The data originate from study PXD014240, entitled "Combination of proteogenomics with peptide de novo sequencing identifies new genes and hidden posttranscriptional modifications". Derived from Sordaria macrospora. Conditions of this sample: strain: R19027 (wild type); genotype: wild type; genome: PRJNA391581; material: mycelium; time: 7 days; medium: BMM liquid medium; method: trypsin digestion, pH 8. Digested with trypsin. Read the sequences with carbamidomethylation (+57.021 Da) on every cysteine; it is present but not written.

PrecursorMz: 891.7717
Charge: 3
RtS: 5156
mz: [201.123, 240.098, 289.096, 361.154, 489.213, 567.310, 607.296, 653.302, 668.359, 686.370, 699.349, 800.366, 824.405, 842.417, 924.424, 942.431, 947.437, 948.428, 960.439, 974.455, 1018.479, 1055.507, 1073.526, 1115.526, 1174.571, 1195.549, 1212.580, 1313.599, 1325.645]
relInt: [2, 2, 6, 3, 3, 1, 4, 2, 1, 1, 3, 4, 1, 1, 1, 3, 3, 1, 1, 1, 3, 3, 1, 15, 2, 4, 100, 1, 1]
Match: SICQPISSSITSSLPPAFFNSGYGR - 99%
Molecular formula: C118H181N31O38S
Monoisotopic mass: 2672.2905 Da
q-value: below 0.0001
Source protein: Uncharacterized protein (SMACR_06411, A0A8S8ZEP7)
Measured neutral mass: 2672.293 Da
Labelled peaks:
201.123 → b2
289.096 → internal CQ
361.154 → b3
489.213 → b4
653.302 → y6
699.349 → b6
800.366 → y7
942.431 → b9-H2O
947.437 → y8
960.439 → b9
1018.479 → y9
1055.507 → b10-H2O
1073.526 → b10
1115.526 → y10
1174.571 → b11
1195.549 → y11-NH3
1212.580 → y11
1325.645 → y12